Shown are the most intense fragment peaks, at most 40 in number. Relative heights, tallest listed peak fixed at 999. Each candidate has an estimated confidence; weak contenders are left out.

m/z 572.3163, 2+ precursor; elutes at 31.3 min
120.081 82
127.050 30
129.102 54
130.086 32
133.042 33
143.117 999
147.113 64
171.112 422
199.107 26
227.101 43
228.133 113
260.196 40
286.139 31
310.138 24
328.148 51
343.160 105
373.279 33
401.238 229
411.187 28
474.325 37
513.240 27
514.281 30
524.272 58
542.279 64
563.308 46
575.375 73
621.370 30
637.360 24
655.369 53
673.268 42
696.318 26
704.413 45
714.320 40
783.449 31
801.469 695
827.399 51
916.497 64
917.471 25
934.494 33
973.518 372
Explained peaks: y1 147.113; y2 260.196; y3 373.279; y4 474.325; y5 575.375; y6 704.413; y7 801.469; y7²⁺ 401.238; y8 916.497; y9 973.518; b2 171.112; b3 228.133; b4 343.160; y1-H2O 129.102; y1-NH3 130.086; a2 143.117; prec-H2O²⁺ 563.308; int PE-CO 199.107; int PE 227.101; int LGD 286.139; int PET-H2O 310.138; int PET 328.148; int PETTL 542.279
ID: GLGDPETTLLK
Estimated confidence: 0.99
PTMs: none
Calculated monoisotopic mass: 1142.6183 Da
Matched intensity: 85%
Bond coverage: 9 of 10
Protein: NAD(P)H-quinone oxidoreductase subunit N, chloroplastic (ndhN, Q9LVM2)

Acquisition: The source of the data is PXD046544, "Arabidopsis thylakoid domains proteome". Source organism: Arabidopsis thaliana. Sample details: strain: Col-0; genotype: wild type; material: thylakoid grana fraction. Enzyme: trypsin. Mass spectrometer: Q Exactive. Fragmentation method: HCD.